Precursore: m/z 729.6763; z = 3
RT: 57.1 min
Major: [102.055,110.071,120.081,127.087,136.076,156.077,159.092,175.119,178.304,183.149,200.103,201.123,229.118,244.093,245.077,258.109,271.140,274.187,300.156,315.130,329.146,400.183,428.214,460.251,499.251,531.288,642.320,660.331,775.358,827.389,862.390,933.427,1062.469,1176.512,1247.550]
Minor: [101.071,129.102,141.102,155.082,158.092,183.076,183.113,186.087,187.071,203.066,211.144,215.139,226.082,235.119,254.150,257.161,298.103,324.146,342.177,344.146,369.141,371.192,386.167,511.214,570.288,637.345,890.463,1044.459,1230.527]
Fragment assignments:
* 175.119 = y1
* 274.187 = y2
* 460.251 = y4
* 531.288 = y5
* 660.331 = y6
* 775.358 = y7
* 862.390 = y8
* 933.427 = y9
* 1062.469 = y10
* 1176.512 = y11
* 1247.550 = y12
* 229.118 = b2
* 300.156 = b3
* 428.214 = b4
* 499.251 = b5
* 570.288 = b6
* 827.389 = b8
* 158.092 = y1-NH3
* 257.161 = y2-NH3
* 642.320 = y6-H2O
* 1044.459 = y10-H2O
* 1230.527 = y12-NH3
* 201.123 = a2
* 186.087 = AN internal
* 187.071 = GE internal
* 200.103 = AQ internal
* 203.066 = SD internal
* 226.082 = NE-H2O internal
* 244.093 = NE internal
* 245.077 = DE internal
* 258.109 = QE internal
* 271.140 = AQA internal
* 315.130 = ANE internal
* 329.146 = AQE internal
* 342.177 = AQAA internal
* 371.192 = QEI internal
* 386.167 = ANEA internal
* 400.183 = AAQE internal
* 101.071 = Imm-Q
* 102.055 = Imm-E
Top candidate: DIAQAAQEIANEASDEAGEVR (prob. 99%)
Chemical formula: C88H143N27O38; Calculated monoisotopic mass: 2186.0087 Da; Error: -0.8 ppm; Explained intensity: 77%; Protein match: Laminin subunit gamma-1 (O3P69_006102, A0AAW0U5X4); Precursor neutral mass: 2186.007 Da; Residues the ladder does not order: D1-I2, Q7-E8, G18-E19

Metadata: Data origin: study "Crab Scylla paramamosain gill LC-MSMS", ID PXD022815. Taxonomy: Scylla paramamosain. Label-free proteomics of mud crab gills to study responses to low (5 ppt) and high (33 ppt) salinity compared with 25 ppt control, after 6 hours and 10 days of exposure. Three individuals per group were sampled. Proteins were cut into peptides with trypsin. Fragmentation: HCD; instrument: Orbitrap Fusion Lumos.